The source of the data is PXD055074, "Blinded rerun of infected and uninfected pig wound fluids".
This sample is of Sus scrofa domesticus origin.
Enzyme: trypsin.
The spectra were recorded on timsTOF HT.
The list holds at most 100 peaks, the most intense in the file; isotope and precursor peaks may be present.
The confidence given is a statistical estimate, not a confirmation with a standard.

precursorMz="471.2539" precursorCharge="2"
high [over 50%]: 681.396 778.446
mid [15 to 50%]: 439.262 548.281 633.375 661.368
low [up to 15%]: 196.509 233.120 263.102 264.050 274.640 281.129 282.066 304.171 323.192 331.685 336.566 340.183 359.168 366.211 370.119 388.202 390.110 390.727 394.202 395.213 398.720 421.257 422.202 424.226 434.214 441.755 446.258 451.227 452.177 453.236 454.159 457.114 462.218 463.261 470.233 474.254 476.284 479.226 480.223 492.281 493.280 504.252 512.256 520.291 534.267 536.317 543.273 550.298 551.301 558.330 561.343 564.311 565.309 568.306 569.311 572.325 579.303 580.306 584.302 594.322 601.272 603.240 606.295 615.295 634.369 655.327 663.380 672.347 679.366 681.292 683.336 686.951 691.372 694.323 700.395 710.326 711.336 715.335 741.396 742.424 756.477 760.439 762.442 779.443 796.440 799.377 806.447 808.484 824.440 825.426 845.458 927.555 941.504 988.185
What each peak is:
- 439.262: y4
- 568.306: y5 +E
- 681.396: y6 +I
- 778.446: y7 +P
- 421.257: y4-H2O
- 550.298: y5-H2O
- 663.380: y6-H2O
- 760.439: y7-H2O
- 941.504: p
- 534.267: PIEHG internal
- 551.301: y5-H2O M+1
- 569.311: y5 M+1
- 779.443: y7 M+1
Rank 1: YPIEHGII (prob. 98%)
Modifications: none | Molecular formula: C45H68N10O12 | Calculated mass: 940.5018 Da | Share of listed intensity explained: 46% | Bonds covered: 4 of 7 | Observed mass: 940.493 Da | Specificity: one end was not made by the enzyme | Order not shown by the fragments: H5-I8